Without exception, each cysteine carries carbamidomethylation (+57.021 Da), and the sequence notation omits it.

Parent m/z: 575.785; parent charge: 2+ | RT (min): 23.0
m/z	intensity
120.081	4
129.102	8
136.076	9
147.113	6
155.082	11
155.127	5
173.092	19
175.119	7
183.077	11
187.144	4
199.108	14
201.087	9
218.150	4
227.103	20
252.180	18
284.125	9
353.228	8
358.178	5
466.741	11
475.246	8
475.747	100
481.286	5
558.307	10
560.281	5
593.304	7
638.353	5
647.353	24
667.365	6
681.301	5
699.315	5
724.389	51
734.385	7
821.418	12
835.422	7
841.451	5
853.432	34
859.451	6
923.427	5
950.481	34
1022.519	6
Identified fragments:
y1: 155.127
y2: 252.180
y3: 353.228
y4: 481.286
y5: 667.365
y6: 724.389
y7: 853.432
y8: 950.481
y8 2+: 475.747
b2: 201.087
y7-H2O: 835.422
y8-H2O 2+: 466.741
b2-H2O: 183.077
a2: 173.092
internal TP: 199.108
internal PE: 227.103
internal PEG: 284.125
internal PEGWQT: 699.315
Proposed sequence: EAPEGWQTPK(+8.01)
Certainty: 99%
Mods: a heavy SILAC label on K10
Calculated mass: 1149.5546 Da
From protein: Small ribosomal subunit protein mS38 (AURKAIP1, Q9NWT8)
Protein's organism: Homo sapiens
Precursor neutral mass: 1149.555 Da
Stretches of unproven order: E1-A2

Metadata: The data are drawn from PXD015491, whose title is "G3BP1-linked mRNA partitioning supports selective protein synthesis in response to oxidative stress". Organism of origin: Homo sapiens. Sample details: strain: PC-3; material: cells; extract: streptavidin pull-down of APEX-biotinylated proteins; silac mix: light empty-vector APEX control and heavy APEX-G3BP1. Digestion: trypsin. The instrument in this experiment was Orbitrap Fusion Lumos; ions were fragmented by HCD.